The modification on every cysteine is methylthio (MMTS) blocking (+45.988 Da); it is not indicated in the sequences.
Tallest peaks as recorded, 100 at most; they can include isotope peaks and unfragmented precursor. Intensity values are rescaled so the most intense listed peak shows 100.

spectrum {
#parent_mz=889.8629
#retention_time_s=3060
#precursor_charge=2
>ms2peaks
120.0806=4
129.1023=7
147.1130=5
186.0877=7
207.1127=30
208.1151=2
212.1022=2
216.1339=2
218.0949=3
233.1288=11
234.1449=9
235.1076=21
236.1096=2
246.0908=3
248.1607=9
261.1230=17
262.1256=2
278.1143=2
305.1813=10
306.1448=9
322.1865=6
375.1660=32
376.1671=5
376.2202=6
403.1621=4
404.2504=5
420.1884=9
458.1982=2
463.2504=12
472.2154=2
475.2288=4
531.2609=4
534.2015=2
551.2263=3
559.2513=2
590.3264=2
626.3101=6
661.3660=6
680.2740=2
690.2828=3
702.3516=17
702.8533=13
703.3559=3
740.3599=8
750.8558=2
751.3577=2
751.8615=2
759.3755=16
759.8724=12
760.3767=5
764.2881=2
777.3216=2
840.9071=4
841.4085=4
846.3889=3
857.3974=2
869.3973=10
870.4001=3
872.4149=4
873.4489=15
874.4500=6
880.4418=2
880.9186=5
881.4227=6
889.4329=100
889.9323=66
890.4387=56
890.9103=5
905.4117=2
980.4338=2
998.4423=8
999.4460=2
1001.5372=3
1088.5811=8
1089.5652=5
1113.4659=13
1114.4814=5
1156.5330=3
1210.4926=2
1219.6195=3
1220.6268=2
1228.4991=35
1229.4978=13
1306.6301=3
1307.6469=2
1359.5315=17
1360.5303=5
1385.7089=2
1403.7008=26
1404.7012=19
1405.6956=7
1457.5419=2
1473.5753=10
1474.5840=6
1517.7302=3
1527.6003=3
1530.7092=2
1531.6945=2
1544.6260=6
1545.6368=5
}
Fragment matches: 147.1130 y1 +K, 234.1449 y2 +S, 305.1813 y3 +A, 376.2202 y4 +A, 463.2504 y5 +S, 626.3101 y6 +Y, 740.3599 y7 +N, 869.3973 y8 +E, 998.4423 y9 +E, 1113.4659 y10 +D, 1228.4991 y11 +D, 1359.5315 y12 +M, 680.2740 y12++, 1473.5753 y13 +N, 1544.6260 y14 +A, 235.1076 b2 +SF, 306.1448 b3 +A, 420.1884 b4 +N, 551.2263 b5 +M, 129.1023 y1-H2O, 216.1339 y2-H2O, 980.4338 y9-H2O, 1210.4926 y11-H2O, 1527.6003 y14-NH3, 764.2881 y14-NH3++, 403.1621 b4-NH3, 534.2015 b5-NH3, 207.1127 a2, 186.0877 AN internal, 218.0949 NM-CO internal, 246.0908 NM internal, 278.1143 NY internal, 120.0806 immonium F, 208.1151 a2 13C, 236.1096 b2 13C, 870.4001 y8 13C, 999.4460 y9 13C, 1229.4978 y11 13C, 1360.5303 y12 13C, 1474.5840 y13 13C, 1545.6368 y14 13C
What it could be:
  SFANMDDEENYSAASK (99%)
PTMs: none | Elemental formula: C73H107N19O31S | Theoretical neutral mass: 1777.7101 Da | Matched intensity: 36% | Bonds covered: 14 of 15 | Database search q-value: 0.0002 | Protein match: Centromere/kinetochore protein zw10 homolog (Zw10, Q4V8C2) | Residues: 607-622 | Residues whose order the peaks leave open: S1-F2

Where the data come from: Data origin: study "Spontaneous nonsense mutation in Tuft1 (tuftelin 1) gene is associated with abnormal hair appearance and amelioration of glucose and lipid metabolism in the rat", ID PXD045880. Sample origin: Rattus norvegicus. Enzymatic digestion was performed using trypsin. Measured on Orbitrap Exploris 480 (HCD).